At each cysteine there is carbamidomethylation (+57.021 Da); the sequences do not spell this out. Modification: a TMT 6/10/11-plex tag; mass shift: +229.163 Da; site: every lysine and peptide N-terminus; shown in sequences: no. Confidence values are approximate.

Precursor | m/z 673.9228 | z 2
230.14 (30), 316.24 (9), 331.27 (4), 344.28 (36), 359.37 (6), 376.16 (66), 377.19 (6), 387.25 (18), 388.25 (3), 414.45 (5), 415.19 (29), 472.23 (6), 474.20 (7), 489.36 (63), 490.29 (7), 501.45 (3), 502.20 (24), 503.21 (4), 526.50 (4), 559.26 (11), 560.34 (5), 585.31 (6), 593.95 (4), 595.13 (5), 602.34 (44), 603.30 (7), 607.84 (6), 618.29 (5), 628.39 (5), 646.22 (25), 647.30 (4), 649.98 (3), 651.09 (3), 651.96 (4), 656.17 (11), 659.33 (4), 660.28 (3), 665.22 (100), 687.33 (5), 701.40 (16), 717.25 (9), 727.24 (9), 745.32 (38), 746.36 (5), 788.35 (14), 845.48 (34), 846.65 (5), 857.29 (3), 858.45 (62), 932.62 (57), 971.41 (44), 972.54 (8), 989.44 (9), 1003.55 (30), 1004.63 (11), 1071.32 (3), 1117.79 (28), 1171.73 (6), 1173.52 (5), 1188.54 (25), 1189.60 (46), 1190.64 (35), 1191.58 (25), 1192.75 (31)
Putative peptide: NASGSVILK - very high, 99%
Mods: only the fixed ones
Elemental formula: C54[13C]8H109N13[15N]2O17
Intensity explained: 71%
Bonds covered: 8 of 8
Source protein: MAGUK p55 subfamily member 2 (MPP2, Q14168)
Protein positions: 230-238
Neutral mass: 1345.831 Da
Peaks accounted for: 376.16 [y1] | 489.36 [y2] | 602.34 [y3] | 701.40 [y4] | 788.35 [y5] | 845.48 [y6] | 932.62 [y7] | 1003.55 [y8] | 344.28 [b1] | 415.19 [b2] | 502.20 [b3] | 559.26 [b4] | 646.22 [b5] | 745.32 [b6] | 858.45 [b7] | 971.41 [b8] | 472.23 [y2-NH3] | 585.31 [y3-NH3] | 628.39 [b5-H2O] | 727.24 [b6-H2O] | 316.24 [a1] | 387.25 [a2] | 474.20 [a3] | 618.29 [a5] | 665.22 [p-H2O++] | 377.19 [y1 M+1] | 490.29 [y2 M+1] | 503.21 [b3 M+1] | 560.34 [b4 M+1] | 603.30 [y3 M+1] | 647.30 [b5 M+1] | 746.36 [b6 M+1] | 846.65 [y6 M+1] | 972.54 [b8 M+1] | 1004.63 [y8 M+1]

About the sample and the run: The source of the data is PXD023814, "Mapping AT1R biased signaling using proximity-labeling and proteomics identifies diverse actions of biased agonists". This sample is of Homo sapiens origin. Conditions of this sample: material: cells (streptavidin-enriched proximity-labeled proteins); genotype: doxycycline-inducible AT1R-APEX overexpression; extract: biotin-streptavidin enrichment; method: TMT multiplexed labeling, Orbitrap. Proteolysis was carried out with trypsin. Fragmentation used: CID. Fragment masses are of low resolution, good to about 0.5 m/z.